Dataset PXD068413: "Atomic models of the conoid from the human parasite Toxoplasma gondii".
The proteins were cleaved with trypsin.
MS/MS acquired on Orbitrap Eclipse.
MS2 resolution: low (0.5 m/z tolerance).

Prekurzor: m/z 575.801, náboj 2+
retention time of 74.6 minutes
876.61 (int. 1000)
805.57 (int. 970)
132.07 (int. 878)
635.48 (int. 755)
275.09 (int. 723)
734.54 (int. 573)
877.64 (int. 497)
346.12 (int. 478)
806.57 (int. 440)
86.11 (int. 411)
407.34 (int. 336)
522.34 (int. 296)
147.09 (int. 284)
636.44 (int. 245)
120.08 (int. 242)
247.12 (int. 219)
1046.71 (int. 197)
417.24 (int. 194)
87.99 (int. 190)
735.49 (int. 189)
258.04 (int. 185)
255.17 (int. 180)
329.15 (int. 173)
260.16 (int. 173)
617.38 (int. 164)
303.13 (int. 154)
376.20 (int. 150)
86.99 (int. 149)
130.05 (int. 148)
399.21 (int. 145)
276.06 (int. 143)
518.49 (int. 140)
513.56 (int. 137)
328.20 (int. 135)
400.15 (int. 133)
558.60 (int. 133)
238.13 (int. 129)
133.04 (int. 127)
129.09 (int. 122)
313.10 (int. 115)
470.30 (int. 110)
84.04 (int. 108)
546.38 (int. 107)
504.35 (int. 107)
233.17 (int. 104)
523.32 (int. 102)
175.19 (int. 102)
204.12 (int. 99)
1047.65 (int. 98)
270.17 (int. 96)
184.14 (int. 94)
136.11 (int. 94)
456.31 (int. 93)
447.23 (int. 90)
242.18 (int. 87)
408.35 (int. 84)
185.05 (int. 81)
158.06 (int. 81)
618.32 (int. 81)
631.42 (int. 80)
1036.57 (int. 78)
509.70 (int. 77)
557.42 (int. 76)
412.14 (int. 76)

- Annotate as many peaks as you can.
  y8 876.61
y7 805.57
y5 635.48
b2 275.09
y6 734.54
y8 isotope 877.64
b3 346.12
y7 isotope 806.57
Imm-L/I 86.11
y3 407.34
y4 522.34
y1 147.09
y5 isotope 636.44
Imm-F 120.08
a2 247.12
b4 417.24
y6 isotope 735.49
b2-NH3 258.04
b3-NH3 329.15
y2 260.16
b4-H2O 399.21
b3-H2O 328.20
y1-H2O 129.09
y4-H2O 504.35
y4 isotope 523.32
y2-H2O 242.18
y3 isotope 408.35
y9 1036.57
y9-H2O++ 509.70

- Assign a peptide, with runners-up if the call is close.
  NC(+57.02)AAVLDFLK
P(correct): 0.99
Also possible: nothing close

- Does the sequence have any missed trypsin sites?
  Zero missed sites.

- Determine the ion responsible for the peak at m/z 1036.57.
  The m/z 1036.57 peak is y9, meaning the last 9 residues (CAAVLDFLK), charge 1+.

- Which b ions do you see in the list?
  b2, b3 and b4.

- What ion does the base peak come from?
  That peak, m/z 876.61, is y8: the last 8 residues (AAVLDFLK), charge 1+.